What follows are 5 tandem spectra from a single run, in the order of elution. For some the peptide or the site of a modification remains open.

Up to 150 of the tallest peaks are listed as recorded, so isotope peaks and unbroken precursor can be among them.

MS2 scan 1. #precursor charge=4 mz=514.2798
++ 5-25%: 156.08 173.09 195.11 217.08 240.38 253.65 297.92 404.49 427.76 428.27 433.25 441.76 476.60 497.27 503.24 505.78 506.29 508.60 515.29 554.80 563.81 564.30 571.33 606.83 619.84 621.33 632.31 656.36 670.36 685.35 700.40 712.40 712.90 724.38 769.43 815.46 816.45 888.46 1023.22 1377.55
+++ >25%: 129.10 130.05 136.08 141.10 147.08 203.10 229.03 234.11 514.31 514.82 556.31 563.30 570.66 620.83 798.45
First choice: KIREQNLQDIKTAGPQSQ
Match confidence: 90%
Molecular formula: C86H148N28O30 | Source protein: Alpha-adducin (ADD1, P35611)
Ions assigned: y1+ = 147.08, y2+ = 234.11, b6+ = 769.43, b7++ = 441.76, b8++ = 505.78, b9++ = 563.30, b10++ = 619.84, b14++ = 798.45, y1-NH3+ = 130.05, y2-NH3+ = 217.08, b8-NH3++ = 497.27, b9++ 13C = 563.81

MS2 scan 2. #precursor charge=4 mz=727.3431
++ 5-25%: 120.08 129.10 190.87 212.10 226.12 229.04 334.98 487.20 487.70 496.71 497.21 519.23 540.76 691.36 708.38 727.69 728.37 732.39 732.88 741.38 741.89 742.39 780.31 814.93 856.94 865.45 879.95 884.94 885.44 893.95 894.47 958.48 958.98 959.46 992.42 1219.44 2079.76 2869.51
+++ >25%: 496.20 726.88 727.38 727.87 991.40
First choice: ASGPPKGPSRASSVTTFTGEPNTC[+57.0215]PRC[+57.0215]S
Match confidence: 90%
Molecular formula: C119H192N38O43S2 | Source protein: Cysteine-rich protein 2 (CRIP2, P52943)
Ions assigned: y4+ = 519.23, y6+ = 780.31, y8+ = 991.40, y8++ = 496.20, b16++ = 741.38, b17++ = 814.93, b18++ = 865.45, b19++ = 893.95, b20++ = 958.48, y8-H2O++ = 487.20, y8-NH3++ = 487.70, b16-H2O++ = 732.39, b18-NH3++ = 856.94, b19-H2O++ = 884.94, int. PN = 212.10, imm. F = 120.08, y8++ 13C = 496.71, y8++ 13C2 = 497.21, b16-H2O++ 13C = 732.88, b16++ 13C = 741.89, b16++ 13C2 = 742.39, b19-H2O++ 13C = 885.44, b20++ 13C = 958.98

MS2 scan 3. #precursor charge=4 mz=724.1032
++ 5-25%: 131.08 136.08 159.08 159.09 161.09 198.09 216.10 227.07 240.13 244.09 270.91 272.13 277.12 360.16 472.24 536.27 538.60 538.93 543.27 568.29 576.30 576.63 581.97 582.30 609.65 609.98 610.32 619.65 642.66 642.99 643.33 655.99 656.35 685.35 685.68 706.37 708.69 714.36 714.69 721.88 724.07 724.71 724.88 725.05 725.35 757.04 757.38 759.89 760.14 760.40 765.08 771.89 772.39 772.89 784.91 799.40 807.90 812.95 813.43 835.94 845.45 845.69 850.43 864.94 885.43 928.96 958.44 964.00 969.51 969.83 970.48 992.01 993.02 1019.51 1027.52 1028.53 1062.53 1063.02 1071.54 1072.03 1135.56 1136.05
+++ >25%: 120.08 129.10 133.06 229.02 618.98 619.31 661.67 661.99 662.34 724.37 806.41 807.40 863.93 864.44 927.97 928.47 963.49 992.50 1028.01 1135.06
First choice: RDQKLSELDDRADALQAGASQFETSAA
Match confidence: 90%
Molecular formula: C119H193N37O47
Ions assigned: y2+ = 161.09, b2+ = 272.13, b12++ = 714.36, b13++ = 771.89, b14++ = 807.40, b14+++ = 538.60, b15++ = 863.93, b15+++ = 576.30, b16++ = 927.97, b16+++ = 618.98, b17++ = 963.49, b17+++ = 642.66, b18++ = 992.01, b18+++ = 661.67, b19++ = 1027.52, b19+++ = 685.35, b21++ = 1135.06, b21+++ = 757.04, b20-NH3++ = 1062.53, int. AS-CO = 131.08, int. AS = 159.08, int. SQ-H2O = 198.09, int. SQ = 216.10, int. DQ = 244.09, int. FE = 277.12, imm. F = 120.08, b14+++ 13C = 538.93, b16+++ 13C = 619.31, b16+++ 13C2 = 619.65, b17+++ 13C = 642.99, b17+++ 13C2 = 643.33, b19+++ 13C = 685.68, b21+++ 13C = 757.38, b13++ 13C = 772.39, b13++ 13C2 = 772.89, b14++ 13C = 807.90, b15++ 13C = 864.44, b15++ 13C2 = 864.94, b16++ 13C = 928.47, b16++ 13C2 = 928.96, b17++ 13C = 964.00, b19++ 13C = 1028.01, b20-NH3++ 13C = 1063.02, b21++ 13C = 1135.56

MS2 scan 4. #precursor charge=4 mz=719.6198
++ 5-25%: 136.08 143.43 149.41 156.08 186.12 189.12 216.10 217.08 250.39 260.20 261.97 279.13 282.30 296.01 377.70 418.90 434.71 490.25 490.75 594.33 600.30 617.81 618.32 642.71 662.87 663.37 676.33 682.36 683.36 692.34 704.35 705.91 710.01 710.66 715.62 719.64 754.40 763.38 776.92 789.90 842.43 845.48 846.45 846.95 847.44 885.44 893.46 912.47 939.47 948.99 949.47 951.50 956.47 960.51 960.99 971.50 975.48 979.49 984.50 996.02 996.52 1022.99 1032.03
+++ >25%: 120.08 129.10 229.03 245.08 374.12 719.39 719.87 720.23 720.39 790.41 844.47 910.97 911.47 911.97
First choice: KE[+57.0215]IEQEAAVELSQLRDPQHDLDRV
Match confidence: 10%
Close rivals: KEIE[+57.0215]QEAAVELSQLRDPQHDLDRV 10%; KEIEQE[+57.0215]AAVELSQLRDPQHDLDRV 10%; K[+57.0215]EIEQEAAVELSQLRDPQHDLDRV 5%
Ions assigned (top candidate): y6+ = 754.40, y6++ = 377.70, y8+ = 979.49, y8++ = 490.25, y11++ = 682.36, y13++ = 789.90, y14++ = 846.45, y15++ = 910.97, y16++ = 960.51, y17++ = 996.02, b7+ = 885.44, b8+ = 956.47, b16++ = 948.99, y5-NH3+ = 600.30, y16-H2O++ = 951.50, b7-NH3++ = 434.71, y8++ 13C = 490.75, y14++ 13C = 846.95, y14++ 13C2 = 847.44, y15++ 13C = 911.47, y15++ 13C2 = 911.97, y17++ 13C = 996.52

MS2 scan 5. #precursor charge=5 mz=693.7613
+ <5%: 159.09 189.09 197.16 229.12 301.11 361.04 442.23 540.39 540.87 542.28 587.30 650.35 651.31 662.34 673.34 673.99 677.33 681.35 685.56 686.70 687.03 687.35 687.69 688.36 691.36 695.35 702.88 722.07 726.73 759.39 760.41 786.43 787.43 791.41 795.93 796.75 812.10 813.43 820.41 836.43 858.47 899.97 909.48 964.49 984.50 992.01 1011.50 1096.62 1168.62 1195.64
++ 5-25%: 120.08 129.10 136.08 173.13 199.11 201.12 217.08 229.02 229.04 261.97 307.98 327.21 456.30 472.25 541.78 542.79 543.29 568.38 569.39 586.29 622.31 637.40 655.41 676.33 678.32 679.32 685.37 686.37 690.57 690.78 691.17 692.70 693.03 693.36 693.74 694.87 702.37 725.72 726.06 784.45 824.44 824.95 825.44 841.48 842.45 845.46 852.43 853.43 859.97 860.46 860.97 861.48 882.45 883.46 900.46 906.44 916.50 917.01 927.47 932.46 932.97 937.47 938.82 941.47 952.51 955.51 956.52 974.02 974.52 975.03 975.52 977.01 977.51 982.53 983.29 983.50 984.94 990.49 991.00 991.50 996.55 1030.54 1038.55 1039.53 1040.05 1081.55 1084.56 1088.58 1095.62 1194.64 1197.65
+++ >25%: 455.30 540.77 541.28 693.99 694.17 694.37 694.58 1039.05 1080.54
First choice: KGVGIISEGNETVE[+57.0215]DIAARLNIPMSQVNPREA
Match confidence: 15%
Close rivals: KGVGIISEGNETVEDIAARLNIPM[+57.0215]SQVNPREA 10%; KGVGIISEGNETVED[+57.0215]IAARLNIPMSQVNPREA 10%
Ions assigned (top candidate): y4+ = 472.25, y5+ = 586.29, y6+ = 685.37, y7+ = 813.43, y25+++ = 937.47, b5+ = 455.30, b6+ = 568.38, b7+ = 655.41, b8+ = 784.45, b9+ = 841.48, b10+ = 955.51, b11+ = 1084.56, b23+++ = 812.10, b26+++ = 927.47, y8-H2O+ = 882.45, b7-H2O+ = 637.40, b9-NH3+ = 824.44, b19-NH3++ = 990.49, a6+ = 540.39, b5+ 13C = 456.30, b6+ 13C = 569.39, y5+ 13C = 587.30, y6+ 13C = 686.37, b9-NH3+ 13C = 825.44

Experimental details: Species sampled: Homo sapiens. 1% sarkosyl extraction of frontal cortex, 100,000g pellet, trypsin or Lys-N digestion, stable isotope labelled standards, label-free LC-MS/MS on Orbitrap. Experimental condition: material: frontal cortex; clinical group: Alzheimer's disease. Protein cleavage by Lys-N. Spectra were acquired by HCD fragmentation; the instrument was Orbitrap Eclipse.